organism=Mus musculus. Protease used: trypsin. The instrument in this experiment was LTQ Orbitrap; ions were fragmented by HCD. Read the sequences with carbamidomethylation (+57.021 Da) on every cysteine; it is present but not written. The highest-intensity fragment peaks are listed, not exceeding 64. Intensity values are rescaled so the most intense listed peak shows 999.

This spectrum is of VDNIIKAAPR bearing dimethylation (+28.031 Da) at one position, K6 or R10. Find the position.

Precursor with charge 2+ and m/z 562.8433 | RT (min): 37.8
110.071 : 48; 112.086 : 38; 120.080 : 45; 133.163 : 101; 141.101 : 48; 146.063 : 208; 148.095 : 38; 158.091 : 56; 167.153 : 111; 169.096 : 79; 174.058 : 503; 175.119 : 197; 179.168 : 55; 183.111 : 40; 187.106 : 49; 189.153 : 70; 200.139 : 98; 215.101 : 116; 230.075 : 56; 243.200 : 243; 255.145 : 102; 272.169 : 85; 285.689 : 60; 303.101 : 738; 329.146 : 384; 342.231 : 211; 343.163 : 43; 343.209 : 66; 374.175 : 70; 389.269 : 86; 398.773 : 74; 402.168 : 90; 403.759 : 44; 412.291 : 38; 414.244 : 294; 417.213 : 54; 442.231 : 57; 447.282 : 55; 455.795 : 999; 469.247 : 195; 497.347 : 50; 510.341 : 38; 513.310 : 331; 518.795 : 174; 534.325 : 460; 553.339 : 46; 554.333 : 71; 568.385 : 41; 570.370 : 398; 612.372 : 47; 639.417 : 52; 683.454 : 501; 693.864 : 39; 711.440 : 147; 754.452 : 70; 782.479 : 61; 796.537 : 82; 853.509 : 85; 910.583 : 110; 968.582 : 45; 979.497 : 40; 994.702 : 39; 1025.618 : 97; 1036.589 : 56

The signal assigned to y1 at 175.119, y4 at 414.244 and b6 at 711.440 is compatible with K6 and not with R10. VDNIIK(+28.03)AAPR, with K6 as the site.

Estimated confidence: good, 90%
Matched peaks: 175.12 is y1 | 272.17 is y2 | 343.21 is y3 | 414.24 is y4 | 570.37 is y5 | 285.69 is y5(2+) | 683.45 is y6 | 342.23 is y6(2+) | 796.54 is y7 | 398.77 is y7(2+) | 910.58 is y8 | 455.80 is y8(2+) | 1025.62 is y9 | 513.31 is y9(2+) | 215.10 is b2 | 329.15 is b3 | 442.23 is b4 | 711.44 is b6 | 782.48 is b7 | 853.51 is b8 | 158.09 is y1-NH3 | 255.15 is y2-NH3 | 553.34 is y5-NH3 | 447.28 is y8-NH3(2+) | 187.11 is a2 | 554.33 is precursor-NH3(2+) | 141.10 is int. AP-CO | 169.10 is int. AP | 230.08 is int. DN | 343.16 is int. DNI | 412.29 is int. IK(+28.03)AA | 497.35 is int. NIIK(+28.03) | 112.09 is imm(R-NH3)